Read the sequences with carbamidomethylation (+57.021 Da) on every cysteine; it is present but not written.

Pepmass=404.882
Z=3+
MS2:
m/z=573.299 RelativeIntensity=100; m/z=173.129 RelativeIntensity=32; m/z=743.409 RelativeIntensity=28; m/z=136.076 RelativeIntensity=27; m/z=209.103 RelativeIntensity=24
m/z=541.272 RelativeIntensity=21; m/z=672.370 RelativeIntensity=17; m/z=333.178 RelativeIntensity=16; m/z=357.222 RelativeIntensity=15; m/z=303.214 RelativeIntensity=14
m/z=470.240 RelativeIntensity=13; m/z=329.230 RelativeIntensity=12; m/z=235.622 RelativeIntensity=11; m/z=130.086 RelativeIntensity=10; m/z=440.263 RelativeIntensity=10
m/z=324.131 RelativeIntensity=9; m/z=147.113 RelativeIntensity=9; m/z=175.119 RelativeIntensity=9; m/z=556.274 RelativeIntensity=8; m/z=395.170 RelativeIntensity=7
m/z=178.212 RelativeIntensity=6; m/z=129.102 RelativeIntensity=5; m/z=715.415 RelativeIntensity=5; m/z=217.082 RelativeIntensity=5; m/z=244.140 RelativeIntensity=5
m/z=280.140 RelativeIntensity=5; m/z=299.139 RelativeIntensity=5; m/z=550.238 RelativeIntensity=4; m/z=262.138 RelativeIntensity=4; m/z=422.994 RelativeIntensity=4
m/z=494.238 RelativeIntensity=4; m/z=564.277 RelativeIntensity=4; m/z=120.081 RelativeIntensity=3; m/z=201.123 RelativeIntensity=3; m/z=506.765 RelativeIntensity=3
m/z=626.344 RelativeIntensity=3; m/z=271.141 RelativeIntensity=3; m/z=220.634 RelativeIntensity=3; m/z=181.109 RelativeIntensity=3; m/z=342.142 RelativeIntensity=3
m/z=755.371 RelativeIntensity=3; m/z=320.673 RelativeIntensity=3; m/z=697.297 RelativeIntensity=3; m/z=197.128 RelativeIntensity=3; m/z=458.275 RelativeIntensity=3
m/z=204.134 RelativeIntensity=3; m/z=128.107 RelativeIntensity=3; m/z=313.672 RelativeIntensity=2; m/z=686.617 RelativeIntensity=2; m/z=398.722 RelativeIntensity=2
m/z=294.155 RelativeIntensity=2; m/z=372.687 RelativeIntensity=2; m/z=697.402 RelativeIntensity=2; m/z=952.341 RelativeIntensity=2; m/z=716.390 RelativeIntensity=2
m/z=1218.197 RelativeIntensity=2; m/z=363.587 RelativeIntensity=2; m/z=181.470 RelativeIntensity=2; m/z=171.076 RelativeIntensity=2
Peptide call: RSITDVAHADK
Confidence: near certain, 99%
Modifications: none
Chemical formula: C50H85N17O18
Calculated mass: 1211.6258 Da
Bond coverage: 9 of 10
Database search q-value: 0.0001
Residues the ladder does not order: R1-S2
Matched peaks: 129.102 = y1-H2O, 130.086 = y1-NH3, 147.113 = y1, 173.129 = internal SI-CO, 181.109 = internal AH-CO, 201.123 = internal SI, 209.103 = internal AH, 217.082 = internal TD, 220.634 = b4-H2O++, 235.622 = y4++, 244.140 = b2, 262.138 = y2, 271.141 = y5++, 280.140 = internal AHA, 320.673 = y6++, 324.131 = internal HAD, 329.230 = a3, 333.178 = y3, 357.222 = b3, 395.170 = internal AHAD, 440.263 = b4-H2O, 458.275 = b4, 470.240 = y4, 541.272 = y5, 556.274 = b5-NH3, 573.299 = b5, 672.370 = b6, 715.415 = a7, 743.409 = b7, 755.371 = y7

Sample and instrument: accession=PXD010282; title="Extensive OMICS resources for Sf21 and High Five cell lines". Species in the dataset: Spodoptera frugiperda and Trichoplusia ni. Sample details: strain: High Five; material: cells; extract: tryptic peptides, high pH reversed-phase prefractionated; method: MaxQuant Andromeda peak list, HCD FTMS. Digestion enzyme: trypsin. The software merged each recognised isotope cluster into one peak at charge 1.